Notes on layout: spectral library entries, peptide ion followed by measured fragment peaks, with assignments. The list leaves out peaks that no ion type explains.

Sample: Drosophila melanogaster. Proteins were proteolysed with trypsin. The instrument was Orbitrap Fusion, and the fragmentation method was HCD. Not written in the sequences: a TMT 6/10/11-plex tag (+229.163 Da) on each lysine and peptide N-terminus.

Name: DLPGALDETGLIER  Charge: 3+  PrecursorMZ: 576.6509
158.092,3 [y1-NH3] 175.119,27 [y1] 201.123,4 [LD-CO internal] 217.082,8 [DE-CO internal] 226.118,4 [PGA internal] 229.118,11 [LD internal] 230.170,12 [whole tag] 243.134,5 [IE internal] 245.077,13 [DE internal] 272.160,5 [TGL internal]
287.135,7 [y2-NH3] 304.161,11 [y2] 345.197,31 [b1] 400.219,5 [y3-NH3] 403.145,2 [DETG internal] 417.245,18 [y3] 430.286,15 [a2] 454.229,5 [PGALD internal] 458.281,56 [b2] 530.329,10 [y4]
555.333,5 [b3] 584.360,5 [a4] 587.351,45 [y5] 612.355,90 [b4] 655.397,44 [a5] 683.392,100 [b5] 688.398,38 [y6] 768.481,3 [a6] 796.476,10 [b6] 799.431,11 [y7-H2O]
817.441,23 [y7] 911.503,13 [b7] 914.458,7 [y8-H2O] 932.468,34 [y8] 1045.552,3 [y9] 1046.555,4 [y9 iso1]
Probability: 99%

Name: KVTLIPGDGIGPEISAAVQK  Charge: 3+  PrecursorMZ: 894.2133
155.082,16 [PG internal] 199.108,10 [PE-CO internal] 227.103,31 [PE internal] 230.114,5 [SAA internal] 230.170,42 [whole tag] 270.109,16 [PGD internal] 284.124,33 [GPE internal] 327.130,36 [PGDG internal] 340.187,11 [PEI internal] 343.752,6 [b2++]
376.276,50 [y1] 394.276,51 [b3++] 397.208,6 [IGPE internal] 440.214,10 [PGDGI internal] 450.818,91 [b4++] 486.324,5 [y2-H2O] 487.308,12 [y2-NH3] 504.335,79 [y2] 507.360,85 [b5++] 559.434,5 [a1]
587.429,29 [b1] 603.404,55 [y3] 641.912,27 [b8++] 658.503,6 [a2] 670.423,34 [b9++] 674.441,58 [y4] 686.498,20 [b2] 726.965,9 [b10++] 727.466,10 [b10++ iso1] 745.479,42 [y5]
755.475,11 [b11++] 755.977,13 [b11++ iso1] 787.546,36 [b3] 832.511,92 [y6] 872.635,21 [a4] 882.620,7 [b4-H2O] 900.630,85 [b4] 945.595,22 [y7] 985.720,19 [a5] 1013.715,100 [b5]
1074.639,6 [y8] 1171.691,16 [y9] 1228.713,21 [y10] 1282.816,9 [b8] 1339.838,9 [b9] 1452.923,5 [b10] 1453.925,6 [b10 iso1]
Probability: 99%

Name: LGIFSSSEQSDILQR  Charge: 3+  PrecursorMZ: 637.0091
120.081,34 [Imm-F] 175.119,23 [y1] 189.087,5 [SE-CO internal] 199.071,7 [SE-H2O internal] 217.082,7 [SE internal] 230.170,29 [whole tag] 242.150,6 [LQ internal] 286.151,11 [y2-NH3] 303.177,15 [y2] 315.259,8 [a1]
316.150,5 [SDI internal] 343.254,19 [b1] 399.233,5 [y3-NH3] 400.275,32 [b2] 416.261,25 [y3] 421.229,5 [y7-H2O++] 485.364,23 [a3] 513.359,100 [b3] 529.345,39 [y4] 632.433,9 [a4]
644.372,22 [y5] 660.428,55 [b4] 719.465,6 [a5] 729.449,18 [b5-H2O] 731.404,52 [y6] 747.460,28 [b5] 806.497,7 [a6] 816.481,16 [b6-H2O] 834.492,15 [b6] 842.436,14 [y7-NH3]
859.463,33 [y7] 893.529,5 [a7] 903.513,16 [b7-H2O] 921.524,9 [b7] 970.494,6 [y8-H2O] 988.505,11 [y8] 1050.565,10 [b8] 1075.536,8 [y9]
Probability: 90%